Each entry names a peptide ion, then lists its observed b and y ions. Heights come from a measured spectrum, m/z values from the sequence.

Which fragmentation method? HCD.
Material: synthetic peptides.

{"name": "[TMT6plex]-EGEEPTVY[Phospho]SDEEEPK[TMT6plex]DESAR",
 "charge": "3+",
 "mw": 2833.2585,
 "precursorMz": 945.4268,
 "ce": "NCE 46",
 "peak_list": [[175.1190,589,"y1"],[246.1561,130,"y2"],[333.1881,360,"y3"],[359.2128,450,"b1"],[416.2343,360,"b2"],[462.2307,909,"y4"],[516.2878,130,"y7(2+)"],[545.2769,989,"b3"],[577.2576,150,"y5"],[580.8091,30,"y8(2+)"],[645.3304,40,"y9(2+)"],[674.3195,999,"b4"],[709.8517,30,"y10(2+)"],[771.3722,120,"b5"],[872.4199,260,"b6"],[971.4883,90,"b7"],[1031.5682,210,"y7"],[1418.6960,40,"y10"]]}

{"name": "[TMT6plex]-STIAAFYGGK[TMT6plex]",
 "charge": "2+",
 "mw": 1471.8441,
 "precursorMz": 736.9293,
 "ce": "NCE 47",
 "peak_list": [[317.2022,649,"b1"],[376.2757,140,"y1"],[418.2499,999,"b2"],[433.2972,150,"y2"],[490.3187,260,"y3"],[531.3340,599,"b3"],[602.3711,729,"b4"],[653.3820,170,"y4"],[673.4082,390,"b5"],[800.4504,70,"y5"],[820.4766,60,"b6"],[871.4875,40,"y6"],[942.5247,30,"y7"]]}

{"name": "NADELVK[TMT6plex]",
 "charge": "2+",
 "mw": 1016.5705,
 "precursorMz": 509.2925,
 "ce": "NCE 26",
 "peak_list": [[186.0873,420,"b2"],[301.1143,150,"b3"],[376.2757,739,"y1"],[430.1569,290,"b4"],[475.3441,999,"y2"],[543.2409,180,"b5"],[588.4282,480,"y3"],[642.3093,20,"b6"],[717.4708,280,"y4"],[832.4977,480,"y5"]]}

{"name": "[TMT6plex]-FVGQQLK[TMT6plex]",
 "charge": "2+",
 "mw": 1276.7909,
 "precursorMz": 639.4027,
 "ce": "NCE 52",
 "peak_list": [[376.2757,390,"y1"],[377.2386,999,"b1"],[476.3070,230,"b2"],[489.3598,150,"y2"],[533.3285,210,"b3"],[617.4184,40,"y3"],[661.3871,130,"b4"],[789.4457,30,"b5"],[802.4984,30,"y5"],[901.5668,10,"y6"]]}

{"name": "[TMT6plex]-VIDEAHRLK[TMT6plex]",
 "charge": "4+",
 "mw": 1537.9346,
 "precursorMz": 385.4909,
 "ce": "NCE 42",
 "peak_list": [[261.5114,60,"y4(3+)"],[323.2341,90,"y3(2+)"],[329.2386,999,"b1"],[376.2757,300,"y1"],[391.7635,190,"y4(2+)"],[427.2821,180,"y5(2+)"],[442.3227,230,"b2"],[489.3598,270,"y2"],[491.8034,60,"y6(2+)"],[549.3169,50,"y7(2+)"],[557.3496,380,"b3"],[686.3922,30,"b4"]]}

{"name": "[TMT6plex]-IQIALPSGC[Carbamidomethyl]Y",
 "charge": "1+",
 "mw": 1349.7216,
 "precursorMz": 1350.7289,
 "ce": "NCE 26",
 "peak_list": [[343.2543,30,"b1"],[471.3128,70,"b2"],[583.2181,110,"y5"],[584.3969,150,"b3"],[655.4340,360,"b4"],[696.3021,40,"y6"],[768.5181,999,"b5"],[865.5709,20,"b6"],[952.6029,50,"b7"],[1008.4819,30,"y9"],[1009.6243,30,"b8"],[1169.6550,50,"b9"]]}